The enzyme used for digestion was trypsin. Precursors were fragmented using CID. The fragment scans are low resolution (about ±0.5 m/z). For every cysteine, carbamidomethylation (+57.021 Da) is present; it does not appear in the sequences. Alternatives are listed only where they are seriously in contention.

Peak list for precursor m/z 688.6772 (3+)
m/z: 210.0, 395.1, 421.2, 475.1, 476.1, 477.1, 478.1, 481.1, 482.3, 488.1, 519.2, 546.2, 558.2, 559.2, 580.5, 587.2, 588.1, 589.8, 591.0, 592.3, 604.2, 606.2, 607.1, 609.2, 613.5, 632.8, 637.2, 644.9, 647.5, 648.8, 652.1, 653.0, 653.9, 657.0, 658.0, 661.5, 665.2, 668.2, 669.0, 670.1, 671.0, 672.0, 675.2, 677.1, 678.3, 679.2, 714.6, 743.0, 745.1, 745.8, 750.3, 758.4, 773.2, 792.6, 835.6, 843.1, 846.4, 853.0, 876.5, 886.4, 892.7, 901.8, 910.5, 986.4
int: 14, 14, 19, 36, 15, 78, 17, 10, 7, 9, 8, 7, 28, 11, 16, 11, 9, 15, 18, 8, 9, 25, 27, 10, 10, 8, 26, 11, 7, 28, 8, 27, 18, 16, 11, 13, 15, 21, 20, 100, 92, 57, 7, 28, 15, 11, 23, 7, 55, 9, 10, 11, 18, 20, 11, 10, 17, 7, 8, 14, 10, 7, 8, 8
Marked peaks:
y3 +GYR: 395.1
y4 +Y: 558.2
y6 +TV: 758.4
y8 +GA: 886.4
y18^2+: 901.8
b6: 604.2
b11^2+: 546.2
b12^2+ +S: 589.8
b17^2+: 835.6
b6-17: 587.2
b16-18^2+: 745.1
y4 isotope: 559.2
Suggested sequence: DFVNGAIGAFVSGATVYGYR - very likely
Monoisotopic mass: 2063.0112 Da; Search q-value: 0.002; Precursor neutral mass: 2063.010 Da; Residues the ladder does not order: D1-F2, V3-A6, I7-V11, G13-A14, T15-V16, G18-R20